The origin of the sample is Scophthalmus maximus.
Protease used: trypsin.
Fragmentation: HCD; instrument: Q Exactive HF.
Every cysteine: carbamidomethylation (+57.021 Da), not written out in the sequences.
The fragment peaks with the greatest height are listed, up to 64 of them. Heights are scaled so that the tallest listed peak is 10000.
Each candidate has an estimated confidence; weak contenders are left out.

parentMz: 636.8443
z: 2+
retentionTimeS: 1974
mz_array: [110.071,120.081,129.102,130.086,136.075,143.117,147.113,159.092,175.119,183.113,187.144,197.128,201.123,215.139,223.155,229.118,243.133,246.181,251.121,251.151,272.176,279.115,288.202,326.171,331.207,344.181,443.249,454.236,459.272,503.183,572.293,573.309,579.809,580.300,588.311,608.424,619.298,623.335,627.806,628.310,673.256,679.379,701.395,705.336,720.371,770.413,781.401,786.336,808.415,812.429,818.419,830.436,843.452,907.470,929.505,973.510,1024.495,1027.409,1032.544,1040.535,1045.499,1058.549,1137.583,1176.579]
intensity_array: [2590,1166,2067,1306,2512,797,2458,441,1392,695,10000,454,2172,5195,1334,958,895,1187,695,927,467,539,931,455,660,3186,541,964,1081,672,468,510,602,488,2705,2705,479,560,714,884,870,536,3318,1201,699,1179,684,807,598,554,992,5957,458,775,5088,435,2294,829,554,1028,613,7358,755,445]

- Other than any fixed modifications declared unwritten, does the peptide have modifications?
  No modification to report.

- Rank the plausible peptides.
  TLEVEIEQGVR [confident, 99%]

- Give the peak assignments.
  {"175.12": "y1", "331.21": "y3", "459.27": "y4", "588.31": "y5", "701.40": "y6", "830.44": "y7", "929.51": "y8", "1058.55": "y9", "215.14": "b2", "344.18": "b3", "443.25": "b4", "572.29": "b5", "812.43": "y7-H2O", "1040.54": "y9-H2O", "197.13": "b2-H2O", "326.17": "b3-H2O", "187.14": "a2", "201.12": "int. EV-CO", "229.12": "int. EV", "243.13": "int. LE"}

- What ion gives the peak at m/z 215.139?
  m/z 215.139 is identified as b2, representing the first 2 residues (TL), charge 1+.